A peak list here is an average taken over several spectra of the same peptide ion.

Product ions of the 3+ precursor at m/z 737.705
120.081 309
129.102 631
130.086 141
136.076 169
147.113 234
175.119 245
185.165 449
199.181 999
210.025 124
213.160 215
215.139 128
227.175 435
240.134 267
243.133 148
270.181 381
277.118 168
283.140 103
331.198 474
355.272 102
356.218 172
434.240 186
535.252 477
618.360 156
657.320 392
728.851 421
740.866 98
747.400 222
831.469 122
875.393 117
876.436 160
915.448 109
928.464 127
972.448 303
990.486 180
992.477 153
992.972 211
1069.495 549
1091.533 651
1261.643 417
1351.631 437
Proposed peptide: IIEFVEKPAN[Deamidated]PPSMPNDPSK (90%)
Elemental formula: C99H155N23O32S | Matched intensity: 53% | Backbone bonds with an ion: 9 of 19 | From protein: Glucose-1-phosphate adenylyltransferase (glgC, P0A6V1) | Species: Escherichia coli | Stretches of unproven order: F4-E6, K7-N10, S13-M14, P15-D17, P18-S19
Peak identities: a2 (199.181), y1-H2O (129.102), y10 (1069.495), y10^2 (535.252), y3 (331.198), b2 (227.175), y6 (657.320), F immonium (120.081), y9 (972.448), y1 (147.113), y18^2 (992.972), b3 (356.218), internal-EF (277.118), internal-IE (243.133), y1-NH3 (130.086), internal-IE-CO (215.139), y8 (875.393), y14^2 (740.866)

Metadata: Species: Escherichia coli. Fragmentation | HCD.